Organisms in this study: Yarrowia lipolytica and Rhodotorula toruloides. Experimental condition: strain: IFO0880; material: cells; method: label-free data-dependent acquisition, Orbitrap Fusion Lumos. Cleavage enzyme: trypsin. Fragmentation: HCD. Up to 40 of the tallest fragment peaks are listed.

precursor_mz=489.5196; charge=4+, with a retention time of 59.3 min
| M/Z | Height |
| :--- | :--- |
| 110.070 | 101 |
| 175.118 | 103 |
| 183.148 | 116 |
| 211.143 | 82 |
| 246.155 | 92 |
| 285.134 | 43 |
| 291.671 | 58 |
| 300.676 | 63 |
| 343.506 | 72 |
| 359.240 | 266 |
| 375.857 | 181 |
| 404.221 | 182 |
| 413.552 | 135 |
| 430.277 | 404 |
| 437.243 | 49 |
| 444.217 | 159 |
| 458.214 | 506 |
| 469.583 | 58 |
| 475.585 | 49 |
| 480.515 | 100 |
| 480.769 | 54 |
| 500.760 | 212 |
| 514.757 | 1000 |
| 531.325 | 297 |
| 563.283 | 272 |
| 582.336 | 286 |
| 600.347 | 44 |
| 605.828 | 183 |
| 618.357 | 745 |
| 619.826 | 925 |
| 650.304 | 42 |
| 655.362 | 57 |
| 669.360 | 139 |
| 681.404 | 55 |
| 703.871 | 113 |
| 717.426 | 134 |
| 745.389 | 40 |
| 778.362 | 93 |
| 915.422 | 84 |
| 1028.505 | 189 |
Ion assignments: y1 +R at 175.12; y2 +A at 246.16; y3 +L at 359.24; y4 +A at 430.28; y5 +T at 531.33; y6 +S at 618.36; y7 +V at 717.43; b2 +HF at 285.13; b5 +DHI at 650.30; b6 +Q at 778.36; b7 +H at 915.42; b7²⁺ at 458.21; b8 +L at 1028.51; b8²⁺ at 514.76; b8³⁺ at 343.51; b9²⁺ +P at 563.28; b9³⁺ at 375.86; b10²⁺ +L at 619.83; b10³⁺ at 413.55; b11²⁺ +V at 669.36; b12³⁺ +S at 475.59; y6-H2O at 600.35; y6-H2O²⁺ at 300.68; b12-H2O²⁺ at 703.87; int LP-CO at 183.15; int LP at 211.14; H immonium at 110.07
What it could be:
1) HFDHIQHLPLVSTALAR: confident, 99%
PTMs: none | Chemical formula: C89H139N27O23 | Theoretical neutral mass: 1954.0537 Da | Explained intensity: 81% | Bond coverage: 13 of 16 | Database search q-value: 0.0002